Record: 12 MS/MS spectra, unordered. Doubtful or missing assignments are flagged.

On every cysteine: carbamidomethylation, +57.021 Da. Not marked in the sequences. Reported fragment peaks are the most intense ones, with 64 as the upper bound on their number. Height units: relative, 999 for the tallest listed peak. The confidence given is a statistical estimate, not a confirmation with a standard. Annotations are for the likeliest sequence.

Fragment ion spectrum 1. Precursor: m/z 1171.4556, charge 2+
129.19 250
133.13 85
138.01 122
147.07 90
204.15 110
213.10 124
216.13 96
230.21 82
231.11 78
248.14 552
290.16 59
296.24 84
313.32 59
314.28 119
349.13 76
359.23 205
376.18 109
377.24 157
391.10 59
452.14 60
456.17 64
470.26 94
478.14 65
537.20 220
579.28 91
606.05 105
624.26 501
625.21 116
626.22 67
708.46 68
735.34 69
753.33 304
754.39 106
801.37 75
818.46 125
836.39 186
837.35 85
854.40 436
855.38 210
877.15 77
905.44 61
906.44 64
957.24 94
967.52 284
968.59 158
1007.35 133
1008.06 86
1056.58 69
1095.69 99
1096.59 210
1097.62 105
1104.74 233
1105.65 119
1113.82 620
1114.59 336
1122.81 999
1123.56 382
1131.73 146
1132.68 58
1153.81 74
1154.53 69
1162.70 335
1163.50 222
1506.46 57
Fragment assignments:
147.07 → y1
248.14 → y2
377.24 → y3
537.20 → y4
624.26 → y5
753.33 → y6
854.40 → y7
967.52 → y8
1096.59 → y9
1506.46 → y12
1056.58 → y17 2+
579.28 → b5
836.39 → b7
129.19 → y1-H2O
230.21 → y2-H2O
359.23 → y3-H2O
735.34 → y6-H2O
877.15 → y15-H3PO4 2+
213.10 → b2-H2O
314.28 → b3-H2O
905.44 → b8-H3PO4
818.46 → b7-H2O or y13 2+
1122.81 → p-H3PO4 2+
1162.70 → p-H2O 2+
625.21 → y5 13C
754.39 → y6 13C
855.38 → y7 13C
968.59 → y8 13C
1097.62 → y9 13C
Ranked matches:
1. ETTCSKES[Phospho]NEELTESCETK: more likely than not
2. ETTCS[Phospho]KESNEELTESCETK: less likely
Same sequence; the site is what is uncertain.

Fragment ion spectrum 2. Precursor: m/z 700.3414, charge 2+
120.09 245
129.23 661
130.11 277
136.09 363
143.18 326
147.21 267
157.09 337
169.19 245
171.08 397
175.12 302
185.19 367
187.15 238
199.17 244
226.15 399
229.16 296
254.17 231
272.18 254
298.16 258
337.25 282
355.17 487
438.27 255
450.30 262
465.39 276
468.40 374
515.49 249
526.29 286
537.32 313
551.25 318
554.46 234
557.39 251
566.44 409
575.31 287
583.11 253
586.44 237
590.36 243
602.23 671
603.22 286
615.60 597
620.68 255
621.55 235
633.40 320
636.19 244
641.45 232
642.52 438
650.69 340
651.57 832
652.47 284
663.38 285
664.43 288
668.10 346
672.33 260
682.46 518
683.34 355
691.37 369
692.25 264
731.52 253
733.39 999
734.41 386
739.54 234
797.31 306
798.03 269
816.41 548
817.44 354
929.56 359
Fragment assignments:
147.21 → y1
450.30 → y4
537.32 → y5
636.19 → y6
733.39 → y7
615.60 → y11 2+
171.08 → b2
272.18 → b3
816.41 → y8-H3PO4
929.56 → y9-H3PO4
465.39 → y9-H3PO4 2+
566.44 → y11-H3PO4 2+
254.17 → b3-H2O
355.17 → b4-H2O
143.18 → a2
651.57 → p-H3PO4 2+
691.37 → p-H2O 2+
734.41 → y7 13C
817.44 → y8-H3PO4 13C
Ranked matches:
1. GLTTLT[Phospho]PVSESSK: almost certain

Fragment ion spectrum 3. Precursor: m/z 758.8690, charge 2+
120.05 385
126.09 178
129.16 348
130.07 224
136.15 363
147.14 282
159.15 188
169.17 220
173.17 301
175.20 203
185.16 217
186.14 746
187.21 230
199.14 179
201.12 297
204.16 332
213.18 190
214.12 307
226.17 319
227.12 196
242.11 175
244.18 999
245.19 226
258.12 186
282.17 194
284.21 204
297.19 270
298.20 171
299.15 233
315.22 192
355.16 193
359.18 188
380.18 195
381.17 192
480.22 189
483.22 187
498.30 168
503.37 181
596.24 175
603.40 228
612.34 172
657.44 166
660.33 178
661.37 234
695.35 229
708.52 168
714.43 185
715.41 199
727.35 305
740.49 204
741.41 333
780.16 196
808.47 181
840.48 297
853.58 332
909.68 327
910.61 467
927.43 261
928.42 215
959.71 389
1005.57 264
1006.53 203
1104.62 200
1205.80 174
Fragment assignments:
147.14 → y1
480.22 → y4
708.52 → y6
214.12 → b2
315.22 → b3
129.16 → y1-H2O
1005.57 → y9-H3PO4
503.37 → y9-H3PO4 2+
1104.62 → y10-H3PO4
1205.80 → y11-H3PO4
297.19 → b3-H2O
612.34 → b6-H3PO4
186.14 → a2
120.05 → imm F
1006.53 → y9-H3PO4 13C
Ranked matches:
1. NVTVT[Phospho]DVDIVFSK: highly likely

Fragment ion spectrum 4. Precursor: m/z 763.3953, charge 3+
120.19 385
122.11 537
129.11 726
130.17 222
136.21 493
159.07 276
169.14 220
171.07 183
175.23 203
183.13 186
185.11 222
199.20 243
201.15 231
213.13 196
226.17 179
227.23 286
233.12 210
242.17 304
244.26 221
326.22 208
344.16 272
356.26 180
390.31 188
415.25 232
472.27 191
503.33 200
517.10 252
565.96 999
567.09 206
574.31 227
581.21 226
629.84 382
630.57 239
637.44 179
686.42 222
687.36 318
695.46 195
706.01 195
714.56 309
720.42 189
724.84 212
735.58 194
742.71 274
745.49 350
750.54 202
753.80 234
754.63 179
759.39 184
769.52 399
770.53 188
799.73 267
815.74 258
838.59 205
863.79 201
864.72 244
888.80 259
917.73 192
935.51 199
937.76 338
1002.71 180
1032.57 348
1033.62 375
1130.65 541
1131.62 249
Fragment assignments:
175.23 → y1
472.27 → y4
769.52 → y7
1033.62 → y9
1130.65 → y10
565.96 → y10 2+
629.84 → y11 2+
686.42 → y12 2+
799.73 → y14 2+
937.76 → y16 2+
159.07 → b2
344.16 → b4
415.25 → b5
917.73 → b9
838.59 → y8-H3PO4
935.51 → y9-H3PO4
637.44 → y12-H3PO4 2+
750.54 → y14-H3PO4 2+
888.80 → y16-H3PO4 2+
326.22 → b4-H2O or y3-NH3
120.19 → imm F
770.53 → y7 13C
1131.62 → y10 13C
Ranked matches:
1. ASGQAFELILKPPS[Phospho]PISEAPR: more likely than not
2. ASGQAFELILKPPSPIS[Phospho]EAPR: less likely
Same sequence; the site is what is uncertain.

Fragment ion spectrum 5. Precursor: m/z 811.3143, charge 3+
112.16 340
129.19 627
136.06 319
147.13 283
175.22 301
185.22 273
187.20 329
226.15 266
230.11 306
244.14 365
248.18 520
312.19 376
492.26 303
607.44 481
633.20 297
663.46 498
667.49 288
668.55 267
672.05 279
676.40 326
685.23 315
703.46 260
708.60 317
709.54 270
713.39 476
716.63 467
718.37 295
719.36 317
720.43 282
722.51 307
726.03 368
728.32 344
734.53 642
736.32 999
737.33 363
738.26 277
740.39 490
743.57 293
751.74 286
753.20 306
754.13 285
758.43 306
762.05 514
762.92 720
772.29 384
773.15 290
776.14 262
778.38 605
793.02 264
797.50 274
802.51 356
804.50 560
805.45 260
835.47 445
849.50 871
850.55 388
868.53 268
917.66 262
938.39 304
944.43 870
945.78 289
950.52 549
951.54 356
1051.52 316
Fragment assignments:
147.13 → y1
248.18 → y2
492.26 → y4
607.44 → y5
736.32 → y6
849.50 → y7
950.52 → y8
1051.52 → y9
703.46 → b7
129.19 → y1-H2O
718.37 → y6-H2O
185.22 → b2-H2O
743.57 → b14-H3PO4 2+
175.22 → a2
737.33 → y6 13C
850.55 → y7 13C
951.54 → y8 13C
Ranked matches:
1. SDGVKESS[Phospho]ES[Phospho]TNTTIEDEDTK: less likely
2. S[Phospho]DGVKESSES[Phospho]TNTTIEDEDTK: less likely
3. SDGVKESS[Phospho]EST[Phospho]NTTIEDEDTK: less likely
4. SDGVKES[Phospho]SES[Phospho]TNTTIEDEDTK: less likely
Same sequence; the site is what is uncertain.

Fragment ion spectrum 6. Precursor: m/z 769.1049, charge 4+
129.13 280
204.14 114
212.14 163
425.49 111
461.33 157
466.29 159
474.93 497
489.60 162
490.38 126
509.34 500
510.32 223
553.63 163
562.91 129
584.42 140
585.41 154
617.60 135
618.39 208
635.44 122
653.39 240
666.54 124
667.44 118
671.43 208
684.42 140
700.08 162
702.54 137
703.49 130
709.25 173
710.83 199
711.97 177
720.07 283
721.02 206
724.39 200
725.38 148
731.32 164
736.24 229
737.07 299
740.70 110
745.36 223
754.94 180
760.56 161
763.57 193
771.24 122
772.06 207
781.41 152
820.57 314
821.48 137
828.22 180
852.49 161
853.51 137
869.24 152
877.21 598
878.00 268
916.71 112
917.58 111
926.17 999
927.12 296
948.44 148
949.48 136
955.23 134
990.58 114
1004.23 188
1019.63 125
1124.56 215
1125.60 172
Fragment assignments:
509.34 → y5
820.57 → y15 2+
926.17 → y17 2+
1004.23 → y19 2+
653.39 → b6
1124.56 → b12
562.91 → b12 2+
129.13 → y1-H2O
955.23 → y19-H3PO4 2+
990.58 → y20-H3PO4 2+
724.39 → b7 or y7
852.49 → b8 or y8
877.21 → y17-H3PO4 2+ or y16 2+
510.32 → y5 13C
1125.60 → b12 13C
Ranked matches:
1. EHASIDAQSGAGVPNPSTS[Phospho]AS[Phospho]PKKSPPPAK: less likely
2. EHASIDAQSGAGVPNPS[Phospho]TSAS[Phospho]PKKSPPPAK: less likely
3. EHASIDAQSGAGVPNPST[Phospho]SAS[Phospho]PKKSPPPAK: less likely
4. EHASIDAQSGAGVPNPSTSAS[Phospho]PKKS[Phospho]PPPAK: less likely
Same sequence; the site is what is uncertain.

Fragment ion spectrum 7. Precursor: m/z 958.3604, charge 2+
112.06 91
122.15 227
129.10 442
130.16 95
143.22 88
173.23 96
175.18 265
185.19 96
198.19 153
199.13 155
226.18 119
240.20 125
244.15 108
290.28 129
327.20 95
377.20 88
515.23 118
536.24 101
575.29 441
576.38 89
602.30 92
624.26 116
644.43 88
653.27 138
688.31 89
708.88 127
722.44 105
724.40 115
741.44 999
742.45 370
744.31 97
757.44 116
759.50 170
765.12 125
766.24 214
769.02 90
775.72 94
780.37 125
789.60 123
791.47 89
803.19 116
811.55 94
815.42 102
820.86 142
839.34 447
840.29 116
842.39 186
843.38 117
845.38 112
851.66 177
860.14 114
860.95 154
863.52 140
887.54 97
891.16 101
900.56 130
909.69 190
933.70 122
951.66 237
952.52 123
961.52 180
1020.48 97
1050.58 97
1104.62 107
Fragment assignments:
175.18 → y1
290.28 → y2
377.20 → y3
575.29 → y5
839.34 → y7
820.86 → y13 2+
644.43 → y6-H3PO4
741.44 → y7-H3PO4
515.23 → b5-H2O
602.30 → b6-H3PO4
909.69 → p-H3PO4 2+
576.38 → y5 13C
742.45 → y7-H3PO4 13C
840.29 → y7 13C
Ranked matches:
1. TSSKES[Phospho]S[Phospho]PIPS[Phospho]PTSDR: about even
2. TSS[Phospho]KESS[Phospho]PIPS[Phospho]PTSDR: less likely
3. T[Phospho]SSKESS[Phospho]PIPS[Phospho]PTSDR: less likely
4. TS[Phospho]SKESS[Phospho]PIPS[Phospho]PTSDR: less likely
Same sequence; the site is what is uncertain.

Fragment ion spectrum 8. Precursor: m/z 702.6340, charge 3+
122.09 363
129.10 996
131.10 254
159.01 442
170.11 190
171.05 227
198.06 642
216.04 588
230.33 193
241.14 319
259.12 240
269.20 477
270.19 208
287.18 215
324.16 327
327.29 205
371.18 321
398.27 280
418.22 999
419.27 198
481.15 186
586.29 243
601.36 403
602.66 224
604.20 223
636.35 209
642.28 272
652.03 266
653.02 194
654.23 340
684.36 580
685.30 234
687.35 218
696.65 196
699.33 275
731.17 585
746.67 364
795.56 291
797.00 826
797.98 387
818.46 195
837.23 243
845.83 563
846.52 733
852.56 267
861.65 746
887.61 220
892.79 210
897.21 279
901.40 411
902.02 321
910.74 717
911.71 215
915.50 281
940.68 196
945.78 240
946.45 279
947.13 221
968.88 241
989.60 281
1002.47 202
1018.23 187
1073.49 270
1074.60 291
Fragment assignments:
418.22 → y4
699.33 → y6
915.50 → y8
1002.47 → y9
1073.49 → y10
652.03 → y12 2+
687.35 → y13 2+
731.17 → y14 2+
795.56 → y15 2+
845.83 → y16 2+
910.74 → y17 2+
945.78 → y18 2+
989.60 → y19 2+
1018.23 → y20 2+
129.10 → b2
216.04 → b3
287.18 → b4
797.00 → y16-H3PO4 2+
861.65 → y17-H3PO4 2+
940.68 → y19-H3PO4 2+
198.06 → b3-H2O
259.12 → a4 or b6 2+
601.36 → y11 2+ or y6-H3PO4
897.21 → y18-H3PO4 2+ or y8-H2O
696.65 → p-H2O 3+
419.27 → y4 13C
Ranked matches:
1. AGSAETESATKASTDNS[Phospho]PSSK: highly likely
2. AGSAETESATKASTDNSPSS[Phospho]K: less likely
Same sequence; the site is what is uncertain.

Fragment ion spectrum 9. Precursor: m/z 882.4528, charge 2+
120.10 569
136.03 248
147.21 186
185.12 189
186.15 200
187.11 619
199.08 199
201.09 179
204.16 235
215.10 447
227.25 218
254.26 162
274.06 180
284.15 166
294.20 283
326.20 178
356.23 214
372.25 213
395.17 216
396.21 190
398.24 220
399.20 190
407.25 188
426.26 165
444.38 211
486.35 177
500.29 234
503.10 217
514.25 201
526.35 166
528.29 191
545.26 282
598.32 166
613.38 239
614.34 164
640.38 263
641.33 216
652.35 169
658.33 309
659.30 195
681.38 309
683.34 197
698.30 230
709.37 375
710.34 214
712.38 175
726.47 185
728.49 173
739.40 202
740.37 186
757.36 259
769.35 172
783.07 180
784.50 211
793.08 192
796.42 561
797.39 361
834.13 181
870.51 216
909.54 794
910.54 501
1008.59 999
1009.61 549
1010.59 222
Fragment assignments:
147.21 → y1
294.20 → y2
407.25 → y3
652.35 → y6
709.37 → y7
796.42 → y8
909.54 → y9
1008.59 → y10
215.10 → b2
545.26 → b5-H3PO4
658.33 → b6-H3PO4
739.40 → b6-NH3
757.36 → b7-H3PO4
870.51 → b8-H3PO4
187.11 → a2
120.10 → imm F
710.34 → y7 13C
797.39 → y8 13C
910.54 → y9 13C
1009.61 → y10 13C
Ranked matches:
1. TLFS[Phospho]NIVLSGGSTLFK: almost certain

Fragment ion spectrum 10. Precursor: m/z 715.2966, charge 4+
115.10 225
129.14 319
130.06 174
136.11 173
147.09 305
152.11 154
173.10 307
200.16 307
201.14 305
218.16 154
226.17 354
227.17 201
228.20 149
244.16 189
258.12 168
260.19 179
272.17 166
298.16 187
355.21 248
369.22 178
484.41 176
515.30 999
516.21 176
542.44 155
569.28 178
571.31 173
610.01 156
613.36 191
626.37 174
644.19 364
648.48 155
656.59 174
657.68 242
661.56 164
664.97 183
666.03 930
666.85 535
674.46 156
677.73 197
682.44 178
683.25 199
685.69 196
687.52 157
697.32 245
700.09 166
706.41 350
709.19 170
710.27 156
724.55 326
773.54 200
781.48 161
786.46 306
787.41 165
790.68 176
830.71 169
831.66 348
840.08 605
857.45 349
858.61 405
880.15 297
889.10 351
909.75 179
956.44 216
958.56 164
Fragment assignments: -
Ranked matches: not identified

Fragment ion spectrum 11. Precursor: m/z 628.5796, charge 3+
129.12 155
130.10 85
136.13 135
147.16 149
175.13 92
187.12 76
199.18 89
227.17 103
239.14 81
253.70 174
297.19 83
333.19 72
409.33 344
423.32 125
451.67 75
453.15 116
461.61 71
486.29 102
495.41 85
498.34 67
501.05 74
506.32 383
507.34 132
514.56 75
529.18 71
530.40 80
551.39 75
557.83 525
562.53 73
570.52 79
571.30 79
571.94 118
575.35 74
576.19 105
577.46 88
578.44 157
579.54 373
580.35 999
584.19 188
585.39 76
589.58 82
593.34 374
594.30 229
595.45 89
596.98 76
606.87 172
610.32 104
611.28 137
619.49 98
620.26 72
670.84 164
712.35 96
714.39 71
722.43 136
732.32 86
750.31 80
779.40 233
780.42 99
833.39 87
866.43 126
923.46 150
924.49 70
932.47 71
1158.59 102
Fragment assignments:
175.13 → y1
409.33 → y3
506.32 → y4
253.70 → y4 2+
593.34 → y5
297.19 → y5 2+
722.43 → y6
779.40 → y7
866.43 → y8
923.46 → y9
239.14 → b2
575.35 → y5-H2O
596.98 → y12-H3PO4 2+
576.19 → b5-H2O
750.31 → b7-H3PO4
507.34 → y4 13C
780.42 → y7 13C
924.49 → y9 13C
Ranked matches:
1. THS[Phospho]TSSS[Phospho]LGSGESPFSR: less likely
2. THS[Phospho]TSS[Phospho]SLGSGESPFSR: less likely
3. THS[Phospho]TS[Phospho]SSLGSGESPFSR: less likely
4. THS[Phospho]T[Phospho]SSSLGSGESPFSR: less likely
Same sequence; the site is what is uncertain.

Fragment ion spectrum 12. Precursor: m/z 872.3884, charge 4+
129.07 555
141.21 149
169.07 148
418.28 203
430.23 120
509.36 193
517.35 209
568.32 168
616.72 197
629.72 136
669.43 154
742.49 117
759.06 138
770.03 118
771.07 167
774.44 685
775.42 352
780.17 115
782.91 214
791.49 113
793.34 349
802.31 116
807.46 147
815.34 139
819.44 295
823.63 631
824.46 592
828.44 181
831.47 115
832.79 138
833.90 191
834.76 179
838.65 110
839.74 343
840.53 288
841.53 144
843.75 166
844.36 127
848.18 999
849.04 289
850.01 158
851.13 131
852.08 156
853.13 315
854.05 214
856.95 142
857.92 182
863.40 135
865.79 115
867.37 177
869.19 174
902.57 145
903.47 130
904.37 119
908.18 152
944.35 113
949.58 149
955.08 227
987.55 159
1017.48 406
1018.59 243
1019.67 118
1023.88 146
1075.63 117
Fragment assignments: -
Ranked matches: no peptide assigned

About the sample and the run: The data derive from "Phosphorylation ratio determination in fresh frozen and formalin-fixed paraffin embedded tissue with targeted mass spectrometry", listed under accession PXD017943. The sample comes from Homo sapiens. The measurements were made on Orbitrap Fusion Lumos. Expect fragment mass errors of up to 0.5 m/z.